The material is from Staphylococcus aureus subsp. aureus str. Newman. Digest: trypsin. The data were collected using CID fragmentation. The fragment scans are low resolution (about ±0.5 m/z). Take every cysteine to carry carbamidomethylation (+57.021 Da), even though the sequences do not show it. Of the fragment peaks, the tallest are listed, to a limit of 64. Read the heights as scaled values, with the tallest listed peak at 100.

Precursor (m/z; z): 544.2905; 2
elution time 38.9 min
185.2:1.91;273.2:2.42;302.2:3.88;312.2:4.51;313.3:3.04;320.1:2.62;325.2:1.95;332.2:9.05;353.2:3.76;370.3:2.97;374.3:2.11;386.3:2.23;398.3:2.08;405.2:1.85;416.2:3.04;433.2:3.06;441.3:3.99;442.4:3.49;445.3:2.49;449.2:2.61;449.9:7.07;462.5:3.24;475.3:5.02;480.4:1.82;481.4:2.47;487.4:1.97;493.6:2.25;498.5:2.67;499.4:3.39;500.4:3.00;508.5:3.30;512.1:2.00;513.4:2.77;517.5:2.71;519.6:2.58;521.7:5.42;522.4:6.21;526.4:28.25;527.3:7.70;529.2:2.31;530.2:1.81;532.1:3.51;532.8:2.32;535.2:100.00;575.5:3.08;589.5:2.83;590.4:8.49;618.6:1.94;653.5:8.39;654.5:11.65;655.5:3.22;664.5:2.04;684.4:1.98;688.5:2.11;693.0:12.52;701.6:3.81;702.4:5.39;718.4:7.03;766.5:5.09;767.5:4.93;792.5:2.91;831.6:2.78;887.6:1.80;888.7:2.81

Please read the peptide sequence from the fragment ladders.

With m/z 544.2905 and charge 2+, the precursor has a neutral mass of 1086.566 Da.

The y series goes from the C-terminus, and its starting value is water plus a proton (19.018):
y(n) 374.3: +355.3 = an open gap
y(n) 475.3: +101.0 = T
y(n) 590.4: +115.1 = D
y(n) 718.4: +128.0 = K/Q
y(n) 831.6: +113.2 = L/I
Between the last y ion and the whole peptide (MH+): 256.0 = a mass that would fit K/Q + K/Q

What the steps support is (256.0 Da)L(K/Q)DT(355.3 Da); they leave the rest open. L = Leu or Ile.

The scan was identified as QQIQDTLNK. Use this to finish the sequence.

QQ accounts for the 256.0 gap (calc. 256.117).
LNK accounts for the 355.3 gap (calc. 355.222).
The whole peptide comes to 1086.567 Da, against 1086.566 measured.

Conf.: very high, 99%
Fragment assignments:
374.3 y3
475.3 y4
590.4 y5
718.4 y6
831.6 y7
370.3 b3
353.2 b3-NH3
481.4 b4-NH3
535.2 p-H2O++